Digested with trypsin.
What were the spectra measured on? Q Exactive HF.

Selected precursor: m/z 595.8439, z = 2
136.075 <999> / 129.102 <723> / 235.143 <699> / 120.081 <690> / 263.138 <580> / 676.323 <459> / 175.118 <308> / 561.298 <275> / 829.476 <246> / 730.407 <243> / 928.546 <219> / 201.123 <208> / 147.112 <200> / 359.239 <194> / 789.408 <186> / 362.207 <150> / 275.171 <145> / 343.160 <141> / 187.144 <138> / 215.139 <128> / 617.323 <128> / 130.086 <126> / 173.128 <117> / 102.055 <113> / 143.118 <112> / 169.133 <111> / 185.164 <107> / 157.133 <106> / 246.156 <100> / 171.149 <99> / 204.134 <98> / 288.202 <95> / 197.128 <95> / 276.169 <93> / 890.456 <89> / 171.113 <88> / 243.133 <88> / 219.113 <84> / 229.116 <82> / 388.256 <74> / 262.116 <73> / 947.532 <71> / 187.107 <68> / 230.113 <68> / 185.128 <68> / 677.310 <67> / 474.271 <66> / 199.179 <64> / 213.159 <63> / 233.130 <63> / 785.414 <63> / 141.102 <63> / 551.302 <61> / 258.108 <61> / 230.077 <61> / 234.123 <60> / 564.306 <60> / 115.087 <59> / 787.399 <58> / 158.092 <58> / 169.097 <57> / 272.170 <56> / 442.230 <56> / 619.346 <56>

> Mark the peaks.
147.112,y1
204.134,y2
275.171,y3
388.256,y4
617.323,y6
730.407,y7
829.476,y8
928.546,y9
263.138,b2
362.207,b3
129.102,y1-H2O
130.086,y1-NH3
187.107,y2-NH3
785.414,b7-H2O
235.143,a2
343.160,LND internal
442.230,VLND internal
136.075,Y immonium

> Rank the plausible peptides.
VYVVLNDIAGK (prob. 99%)

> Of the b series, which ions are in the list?
b2 and b3.

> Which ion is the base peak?
mz=136.075; ion=Y immonium; description=the immonium ion of tyrosine